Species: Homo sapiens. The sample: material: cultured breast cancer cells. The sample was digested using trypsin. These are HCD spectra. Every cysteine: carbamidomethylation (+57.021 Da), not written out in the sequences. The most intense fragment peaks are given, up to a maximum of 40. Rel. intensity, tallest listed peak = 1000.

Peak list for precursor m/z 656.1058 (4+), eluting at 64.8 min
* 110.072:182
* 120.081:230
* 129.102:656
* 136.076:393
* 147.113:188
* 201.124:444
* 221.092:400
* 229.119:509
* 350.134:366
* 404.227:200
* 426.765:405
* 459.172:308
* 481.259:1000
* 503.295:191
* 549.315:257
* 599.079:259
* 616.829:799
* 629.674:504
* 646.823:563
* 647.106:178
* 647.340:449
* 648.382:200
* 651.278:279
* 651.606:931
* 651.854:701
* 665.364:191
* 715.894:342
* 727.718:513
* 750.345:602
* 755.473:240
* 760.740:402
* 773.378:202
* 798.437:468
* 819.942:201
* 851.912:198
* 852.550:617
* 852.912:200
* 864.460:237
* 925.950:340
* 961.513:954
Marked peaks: 665.364 y(11) 2+; 715.894 y(12) 2+ +T; 819.942 y(14) 2+ +AH; 727.718 y(19) 3+; 760.740 y(20) 3+ +V; 798.437 y(21) 3+ +I; 599.079 y(21) 4+; 229.119 b(2) +EV; 201.124 a(2); 651.606 precursor-H2O 4+; 651.854 precursor-NH3 4+; 110.072 immonium H
Peptide call: EVIVAKDEVAHTLTENRVLQNSR
Confidence in the match: 90%
Formula: C111H189N35O38
Organism: Homo sapiens
Order not shown by the fragments: E1-V2, A5-V9, A10-H11, L13-R23